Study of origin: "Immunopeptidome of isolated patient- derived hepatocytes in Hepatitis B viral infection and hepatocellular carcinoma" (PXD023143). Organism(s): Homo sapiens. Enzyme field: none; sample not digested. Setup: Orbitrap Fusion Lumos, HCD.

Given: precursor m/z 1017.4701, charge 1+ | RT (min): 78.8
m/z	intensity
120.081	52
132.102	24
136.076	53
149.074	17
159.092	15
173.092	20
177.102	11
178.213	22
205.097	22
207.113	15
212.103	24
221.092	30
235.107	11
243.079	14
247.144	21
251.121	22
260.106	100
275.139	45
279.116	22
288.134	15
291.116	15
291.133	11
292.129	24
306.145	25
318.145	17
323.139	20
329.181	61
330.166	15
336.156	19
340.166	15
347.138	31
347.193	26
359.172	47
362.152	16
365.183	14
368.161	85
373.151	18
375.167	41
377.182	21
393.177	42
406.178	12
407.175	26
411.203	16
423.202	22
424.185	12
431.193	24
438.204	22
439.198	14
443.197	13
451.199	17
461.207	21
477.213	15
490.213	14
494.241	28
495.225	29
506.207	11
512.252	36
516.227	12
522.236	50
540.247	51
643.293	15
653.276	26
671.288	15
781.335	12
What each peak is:
* 132.102 = y1 +I
* 347.193 = y3 +QS
* 173.092 = b2 +TA
* 336.156 = b3 +Y
* 393.177 = b4 +G
* 540.247 = b5 +F
* 671.288 = b6 +M
* 329.181 = y3-H2O
* 461.207 = y4-NH3
* 375.167 = b4-H2O
* 522.236 = b5-H2O
* 653.276 = b6-H2O
* 781.335 = b7-H2O
* 365.183 = a4
* 512.252 = a5
* 643.293 = a6
* 292.129 = int(AYG)
* 347.138 = int(MQS)
* 368.161 = int(YGF)
* 407.175 = int(FMQ)
* 439.198 = int(AYGF)
* 120.081 = imm(F)
* 136.076 = imm(Y)
Suggested sequence: TAYGFMQSI, probability 0.99
Formula: C46H68N10O14S; Monoisotopic mass: 1016.4637 Da; Matched intensity: 46%; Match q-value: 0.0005; Protein: Lysosomal dipeptide transporter MFSD1 (MFSD1, Q9H3U5); Residues: 388-396; Measured neutral mass: 1016.463 Da; Order taken from the database: T1-A2, Q7-S8